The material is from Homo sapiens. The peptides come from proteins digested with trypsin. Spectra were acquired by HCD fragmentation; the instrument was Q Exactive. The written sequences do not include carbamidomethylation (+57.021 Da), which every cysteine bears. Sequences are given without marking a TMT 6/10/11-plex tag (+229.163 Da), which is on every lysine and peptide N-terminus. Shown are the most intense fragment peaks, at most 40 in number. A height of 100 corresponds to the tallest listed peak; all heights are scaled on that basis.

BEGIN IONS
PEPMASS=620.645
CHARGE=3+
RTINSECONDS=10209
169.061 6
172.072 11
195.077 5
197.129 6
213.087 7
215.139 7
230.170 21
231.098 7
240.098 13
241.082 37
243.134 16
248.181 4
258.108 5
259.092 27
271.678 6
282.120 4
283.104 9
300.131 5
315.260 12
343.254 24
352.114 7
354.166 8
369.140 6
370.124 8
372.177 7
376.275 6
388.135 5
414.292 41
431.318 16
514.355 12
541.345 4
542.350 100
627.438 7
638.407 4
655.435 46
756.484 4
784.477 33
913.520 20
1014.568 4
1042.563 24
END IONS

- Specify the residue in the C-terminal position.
  Asparagine, written N.

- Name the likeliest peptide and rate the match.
  IAQLEEELEEEQGN
Match confidence: strong

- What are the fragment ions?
  y2-H2O = 172.072 | int. LE-CO = 215.139 | whole tag = 230.170 | int. EE-CO = 231.098 | int. EQ-H2O = 240.098 | int. EE-H2O = 241.082 | int. LE = 243.134 | int. EQ = 258.108 | int. EE = 259.092 | y3-H2O = 300.131 | a1 = 315.260 | b1 = 343.254 | int. LEE-H2O = 354.166 | int. EEE-H2O = 370.124 | int. LEE = 372.177 | int. EEE = 388.135 | b2 = 414.292 | a3 = 514.355 | b3 = 542.350 | a4 = 627.438 | b4-NH3 = 638.407 | b4 = 655.435 | a5 = 756.484 | b5 = 784.477 | b6 = 913.520 | a7 = 1014.568 | b7 = 1042.563

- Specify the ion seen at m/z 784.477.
  The identity of the m/z 784.477 peak is b5: the first 5 residues (IAQLE), charge 1+.

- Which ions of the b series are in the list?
  b1, b2, b3, b4, b5, b6 and b7.